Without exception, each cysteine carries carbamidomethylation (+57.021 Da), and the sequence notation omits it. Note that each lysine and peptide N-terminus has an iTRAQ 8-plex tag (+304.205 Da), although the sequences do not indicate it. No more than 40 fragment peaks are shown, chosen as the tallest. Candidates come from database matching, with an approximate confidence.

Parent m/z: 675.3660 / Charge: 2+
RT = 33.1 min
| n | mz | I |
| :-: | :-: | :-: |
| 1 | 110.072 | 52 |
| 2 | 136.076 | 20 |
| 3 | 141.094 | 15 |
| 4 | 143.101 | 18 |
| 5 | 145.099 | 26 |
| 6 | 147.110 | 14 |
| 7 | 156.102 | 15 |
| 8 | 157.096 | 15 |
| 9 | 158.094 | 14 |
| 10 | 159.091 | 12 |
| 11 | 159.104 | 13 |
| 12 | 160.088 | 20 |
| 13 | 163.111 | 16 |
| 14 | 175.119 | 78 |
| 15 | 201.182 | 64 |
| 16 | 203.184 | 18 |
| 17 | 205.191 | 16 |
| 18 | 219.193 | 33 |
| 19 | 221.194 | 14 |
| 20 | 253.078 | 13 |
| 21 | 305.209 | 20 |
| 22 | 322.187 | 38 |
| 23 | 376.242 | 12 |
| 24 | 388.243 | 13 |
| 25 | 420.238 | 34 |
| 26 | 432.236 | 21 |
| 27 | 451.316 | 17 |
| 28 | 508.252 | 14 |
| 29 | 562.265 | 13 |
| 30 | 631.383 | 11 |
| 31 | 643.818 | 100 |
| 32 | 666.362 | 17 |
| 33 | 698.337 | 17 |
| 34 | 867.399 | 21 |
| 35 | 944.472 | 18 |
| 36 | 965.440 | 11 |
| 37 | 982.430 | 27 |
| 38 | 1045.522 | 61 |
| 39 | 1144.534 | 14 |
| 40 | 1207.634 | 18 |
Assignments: 110.072 [immonium H], 158.094 [y1-NH3], 159.091 [immonium W], 175.119 [y1], 432.236 [y3], 666.362 [parent-H2O^2], 698.337 [y5], 944.472 [y7]
Rank 1: TFVHEWAR (confident, 98%)
Molecular formula: C56[13C]7H92N17[15N]O15
Theoretical neutral mass: 1348.7195 Da
Precursor mass error: -1.5 ppm
Protein's organism: Penaeus vannamei
Neutral mass: 1348.717 Da
Residues the ladder does not order: F2-V3, H4-E5, W6-A7

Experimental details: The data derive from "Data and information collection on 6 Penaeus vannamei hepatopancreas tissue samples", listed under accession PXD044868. The sample originates from Penaeus vannamei. Proteolysis: trypsin. Tandem mass spectra were obtained on Q Exactive HF.